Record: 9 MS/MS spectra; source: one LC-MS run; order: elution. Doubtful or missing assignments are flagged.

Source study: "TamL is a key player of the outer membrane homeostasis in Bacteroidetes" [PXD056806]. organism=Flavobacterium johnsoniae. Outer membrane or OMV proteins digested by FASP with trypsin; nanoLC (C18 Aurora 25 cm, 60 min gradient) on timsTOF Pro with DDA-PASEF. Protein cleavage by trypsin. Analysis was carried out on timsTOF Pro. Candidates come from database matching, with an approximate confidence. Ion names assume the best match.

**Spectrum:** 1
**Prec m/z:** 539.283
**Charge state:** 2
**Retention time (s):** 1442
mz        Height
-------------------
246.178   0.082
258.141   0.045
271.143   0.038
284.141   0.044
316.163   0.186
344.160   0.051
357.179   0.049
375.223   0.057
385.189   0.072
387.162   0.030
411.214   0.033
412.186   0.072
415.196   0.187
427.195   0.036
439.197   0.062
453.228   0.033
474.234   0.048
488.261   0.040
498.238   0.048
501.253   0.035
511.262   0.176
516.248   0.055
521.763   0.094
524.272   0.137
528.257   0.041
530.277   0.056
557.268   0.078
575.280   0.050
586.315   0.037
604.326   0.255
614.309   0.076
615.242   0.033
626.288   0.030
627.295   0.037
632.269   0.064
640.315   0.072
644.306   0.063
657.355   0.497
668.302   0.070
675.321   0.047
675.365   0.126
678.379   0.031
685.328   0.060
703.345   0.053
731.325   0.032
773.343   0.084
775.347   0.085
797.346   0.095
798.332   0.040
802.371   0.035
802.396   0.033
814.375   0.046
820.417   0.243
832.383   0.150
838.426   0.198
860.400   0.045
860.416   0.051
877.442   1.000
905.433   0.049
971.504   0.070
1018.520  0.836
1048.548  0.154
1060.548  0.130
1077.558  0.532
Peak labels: -
Peptide call: no confident match

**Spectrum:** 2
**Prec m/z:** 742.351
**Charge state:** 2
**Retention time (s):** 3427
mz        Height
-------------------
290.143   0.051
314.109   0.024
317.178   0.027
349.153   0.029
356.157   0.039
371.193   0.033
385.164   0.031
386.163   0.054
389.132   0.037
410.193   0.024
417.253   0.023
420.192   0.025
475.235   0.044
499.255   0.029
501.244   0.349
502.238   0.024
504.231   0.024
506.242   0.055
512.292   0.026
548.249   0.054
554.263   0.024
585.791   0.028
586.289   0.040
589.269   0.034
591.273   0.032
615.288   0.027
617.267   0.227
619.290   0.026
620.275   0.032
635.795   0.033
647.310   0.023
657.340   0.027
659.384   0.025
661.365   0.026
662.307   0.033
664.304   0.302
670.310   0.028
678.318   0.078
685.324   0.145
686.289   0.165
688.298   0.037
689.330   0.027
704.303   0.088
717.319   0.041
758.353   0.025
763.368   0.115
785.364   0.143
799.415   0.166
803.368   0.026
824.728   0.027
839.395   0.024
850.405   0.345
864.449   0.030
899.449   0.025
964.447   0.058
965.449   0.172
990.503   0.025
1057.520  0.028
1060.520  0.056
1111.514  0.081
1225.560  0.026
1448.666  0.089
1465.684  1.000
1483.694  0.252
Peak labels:
- y2+, 290.14
- y4+, 501.24
- y5+, 664.30
- y6+, 763.37
- y7+, 850.41
- y8+, 964.45
- y9+, 1111.51
- y11++, 678.32
- b3-NH3+, 356.16
- b4-H2O+, 502.24
- b5-NH3+, 617.27
- b6-NH3+, 704.30
- b7-NH3+, 803.37
- b8-H2O+, 965.45
- p+, 1483.69
- internal PFFN, 506.24
Peptide call: QPFFNSVYPNN(deam)R [0.85]; alternatively QPFFNSVYPN(deam)NR [0.10]
The site of the modification is ambiguous.
Mods: deamidation on N11
Elemental formula: C68H94N18O20
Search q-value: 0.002

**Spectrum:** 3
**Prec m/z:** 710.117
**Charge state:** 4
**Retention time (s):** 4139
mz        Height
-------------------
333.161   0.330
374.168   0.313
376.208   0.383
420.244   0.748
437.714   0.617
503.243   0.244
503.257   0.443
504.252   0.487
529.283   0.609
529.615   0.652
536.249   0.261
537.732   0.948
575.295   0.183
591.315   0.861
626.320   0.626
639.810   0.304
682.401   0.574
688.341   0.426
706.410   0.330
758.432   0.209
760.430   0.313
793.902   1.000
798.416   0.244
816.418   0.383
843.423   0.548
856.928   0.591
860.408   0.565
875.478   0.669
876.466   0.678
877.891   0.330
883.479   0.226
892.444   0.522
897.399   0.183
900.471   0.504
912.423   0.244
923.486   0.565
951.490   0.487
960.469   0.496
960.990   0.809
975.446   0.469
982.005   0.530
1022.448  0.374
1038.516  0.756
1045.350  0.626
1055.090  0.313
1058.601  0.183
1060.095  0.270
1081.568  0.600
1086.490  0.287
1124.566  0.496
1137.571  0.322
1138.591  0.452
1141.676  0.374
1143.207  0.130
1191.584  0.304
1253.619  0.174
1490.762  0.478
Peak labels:
- y5+, 503.26
- y8+, 816.42
- y13++, 688.34
- y15+++, 529.28
- b7+, 760.43
- b9+, 1038.52
- b11++, 626.32
- y8-H2O+, 798.42
- b17-H2O++, 951.49
- y15+++ isotope, 529.62
Peptide call: KLGTFNVDYVNPLNDKTTLEAGAEAR as its M+1 isotope [0.40]; alternatively KLGTFNVDYVNPLN(deam)DKTTLEAGAEAR [0.25]; alternatively another sequence or form [0.35]
Either deamidation, or the instrument picked a heavier isotope.

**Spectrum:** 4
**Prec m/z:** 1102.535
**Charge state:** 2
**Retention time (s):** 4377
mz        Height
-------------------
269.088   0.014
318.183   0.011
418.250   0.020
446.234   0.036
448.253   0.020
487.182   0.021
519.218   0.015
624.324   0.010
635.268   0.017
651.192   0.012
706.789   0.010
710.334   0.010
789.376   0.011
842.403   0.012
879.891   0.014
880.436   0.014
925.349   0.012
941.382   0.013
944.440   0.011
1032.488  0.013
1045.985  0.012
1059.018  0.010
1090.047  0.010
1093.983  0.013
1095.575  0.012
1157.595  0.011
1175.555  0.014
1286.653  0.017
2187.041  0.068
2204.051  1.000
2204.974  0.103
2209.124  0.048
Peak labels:
- y7+, 789.38
- y18++, 1045.99
- b3+, 318.18
- b4+, 446.23
- b11+, 1286.65
- p+, 2204.05
Peptide call: LGFQPDEC(cam)LIIEDNQN(deam)GIK [0.45]; alternatively LGFQPDEC(cam)LIIEDN(deam)QNGIK [0.10]; alternatively LGFQPDEC(cam)LIIEDNQ(deam)NGIK [0.05]; alternatively another sequence or form [0.40]
The site of the modification is ambiguous.

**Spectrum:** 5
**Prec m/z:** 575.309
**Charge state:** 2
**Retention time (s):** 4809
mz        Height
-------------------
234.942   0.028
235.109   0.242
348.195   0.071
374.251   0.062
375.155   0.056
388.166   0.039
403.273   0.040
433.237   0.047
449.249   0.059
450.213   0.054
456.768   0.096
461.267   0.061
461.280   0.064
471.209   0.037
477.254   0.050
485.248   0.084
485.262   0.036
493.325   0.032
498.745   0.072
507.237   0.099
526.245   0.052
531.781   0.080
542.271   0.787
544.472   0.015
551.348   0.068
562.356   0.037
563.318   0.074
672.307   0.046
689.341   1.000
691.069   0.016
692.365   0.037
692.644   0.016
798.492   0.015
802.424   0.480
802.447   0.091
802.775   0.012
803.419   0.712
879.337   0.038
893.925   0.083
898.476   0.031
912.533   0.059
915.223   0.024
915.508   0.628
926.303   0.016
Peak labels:
- y3+, 485.25
- y4+, 542.27
- y5+, 689.34
- y6+, 802.42
- y7+, 915.51
- b2+, 235.11
- b3+, 348.20
- b4+, 461.28
- y5-NH3+, 672.31
- y7-NH3+, 898.48
Peptide call: SFLLFGFYR [0.99]
Mods: none
Elemental formula: C59H80N12O12
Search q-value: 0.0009

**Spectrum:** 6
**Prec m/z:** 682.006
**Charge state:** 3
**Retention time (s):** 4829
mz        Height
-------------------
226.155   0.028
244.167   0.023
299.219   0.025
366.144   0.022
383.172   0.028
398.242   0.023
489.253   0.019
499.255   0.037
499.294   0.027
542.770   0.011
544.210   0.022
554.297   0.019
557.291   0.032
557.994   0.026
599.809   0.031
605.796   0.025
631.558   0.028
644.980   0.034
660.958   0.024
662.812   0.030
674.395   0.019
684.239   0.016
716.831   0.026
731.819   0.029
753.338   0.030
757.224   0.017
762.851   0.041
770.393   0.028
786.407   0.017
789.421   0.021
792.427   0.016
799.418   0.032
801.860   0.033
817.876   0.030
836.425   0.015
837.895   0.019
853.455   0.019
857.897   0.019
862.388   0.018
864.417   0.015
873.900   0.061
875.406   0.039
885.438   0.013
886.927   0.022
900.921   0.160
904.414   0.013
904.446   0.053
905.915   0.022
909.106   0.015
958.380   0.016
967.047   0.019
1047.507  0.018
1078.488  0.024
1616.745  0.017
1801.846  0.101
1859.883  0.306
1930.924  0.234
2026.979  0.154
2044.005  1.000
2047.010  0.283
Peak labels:
- y2+, 244.17
- y7+, 789.42
- y8+, 904.45
- y12++, 716.83
- y15++, 873.90
- y16+, 1859.88
- y17+, 1930.92
- b5+, 499.29
- b8+, 864.42
- y2-H2O+, 226.16
- a8+, 836.43
- p+, 2044.01
Peptide call: IALNSIDVLYDSMEVVPK, carrying a calcium ion in place of two protons (+37.947 Da) at an undetermined site [0.90]

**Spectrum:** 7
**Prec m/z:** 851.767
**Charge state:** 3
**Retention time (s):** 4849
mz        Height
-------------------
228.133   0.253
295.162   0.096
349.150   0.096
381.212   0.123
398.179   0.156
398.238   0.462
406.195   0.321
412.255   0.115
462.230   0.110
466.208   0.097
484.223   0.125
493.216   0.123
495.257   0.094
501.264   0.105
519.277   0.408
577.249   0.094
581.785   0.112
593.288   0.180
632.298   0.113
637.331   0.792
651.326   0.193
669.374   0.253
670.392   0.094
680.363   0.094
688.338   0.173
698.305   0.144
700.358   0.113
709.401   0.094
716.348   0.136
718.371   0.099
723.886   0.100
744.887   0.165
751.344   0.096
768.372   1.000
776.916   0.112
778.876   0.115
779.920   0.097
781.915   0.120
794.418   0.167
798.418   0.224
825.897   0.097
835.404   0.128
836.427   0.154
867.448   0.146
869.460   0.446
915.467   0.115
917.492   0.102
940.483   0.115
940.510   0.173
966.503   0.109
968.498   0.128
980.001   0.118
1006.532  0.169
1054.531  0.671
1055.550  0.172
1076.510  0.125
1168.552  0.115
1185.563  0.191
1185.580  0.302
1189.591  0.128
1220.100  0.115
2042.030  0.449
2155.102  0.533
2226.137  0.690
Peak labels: -
Peptide call: not identified

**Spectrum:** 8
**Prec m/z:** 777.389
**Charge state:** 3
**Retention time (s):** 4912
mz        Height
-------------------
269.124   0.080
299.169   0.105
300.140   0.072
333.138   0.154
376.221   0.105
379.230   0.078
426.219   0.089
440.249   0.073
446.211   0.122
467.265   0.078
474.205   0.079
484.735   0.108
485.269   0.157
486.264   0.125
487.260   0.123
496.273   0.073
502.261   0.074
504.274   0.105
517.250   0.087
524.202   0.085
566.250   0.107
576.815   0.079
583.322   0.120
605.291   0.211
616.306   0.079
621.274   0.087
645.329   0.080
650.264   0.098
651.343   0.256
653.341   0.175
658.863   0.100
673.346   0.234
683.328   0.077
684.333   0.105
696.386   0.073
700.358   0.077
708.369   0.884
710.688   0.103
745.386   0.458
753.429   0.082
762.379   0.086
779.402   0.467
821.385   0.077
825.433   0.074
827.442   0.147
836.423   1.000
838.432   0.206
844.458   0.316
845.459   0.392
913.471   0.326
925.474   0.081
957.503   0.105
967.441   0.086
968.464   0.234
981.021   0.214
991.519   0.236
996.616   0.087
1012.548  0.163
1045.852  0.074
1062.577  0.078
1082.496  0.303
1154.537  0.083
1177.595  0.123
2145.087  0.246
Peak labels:
- y3+, 376.22
- y4+, 504.27
- y5+, 651.34
- y6+, 708.37
- y7+, 779.40
- y8+, 836.42
- y10+, 1082.50
- y18++, 967.44
- y4-H2O+, 486.26
- y4-NH3+, 487.26
- y7-NH3+, 762.38
- b4-H2O+, 379.23
- b9-H2O+, 913.47
- b10-H2O+, 1012.55
Peptide call: SVPLSQTFAVFADMGAGFQTQK [0.90]
Mods: none
Elemental formula: C105H160N26O32S
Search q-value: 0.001

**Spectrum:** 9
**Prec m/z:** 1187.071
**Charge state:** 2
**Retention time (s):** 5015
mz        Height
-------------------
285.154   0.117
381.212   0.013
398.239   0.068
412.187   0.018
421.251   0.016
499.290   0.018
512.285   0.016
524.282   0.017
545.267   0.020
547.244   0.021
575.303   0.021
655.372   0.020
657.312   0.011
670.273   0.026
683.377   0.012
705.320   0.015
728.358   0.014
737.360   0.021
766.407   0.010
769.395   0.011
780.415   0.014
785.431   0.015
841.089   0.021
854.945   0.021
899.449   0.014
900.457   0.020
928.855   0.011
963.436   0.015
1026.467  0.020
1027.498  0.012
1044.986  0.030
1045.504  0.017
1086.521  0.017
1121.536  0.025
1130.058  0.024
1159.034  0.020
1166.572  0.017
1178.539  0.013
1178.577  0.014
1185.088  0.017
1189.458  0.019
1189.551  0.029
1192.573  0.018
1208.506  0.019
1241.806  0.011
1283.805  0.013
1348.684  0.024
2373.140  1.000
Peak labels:
- y3+, 421.25
- y9+, 1189.55
- y17++, 1044.99
- y19++, 1130.06
- b3+, 285.15
- b4+, 398.24
- b7+, 683.38
- b9+, 899.45
- y19-NH3++, 1121.54
- b4-NH3+, 381.21
- b8-H2O+, 766.41
- b11-H2O+, 1166.57
- a7+, 655.37
- p-NH3++, 1178.58
- p+, 2373.14
Peptide call: NAVIN(deam)GITDWVYEEEFAFVR [0.55]; alternatively another sequence or form [0.45]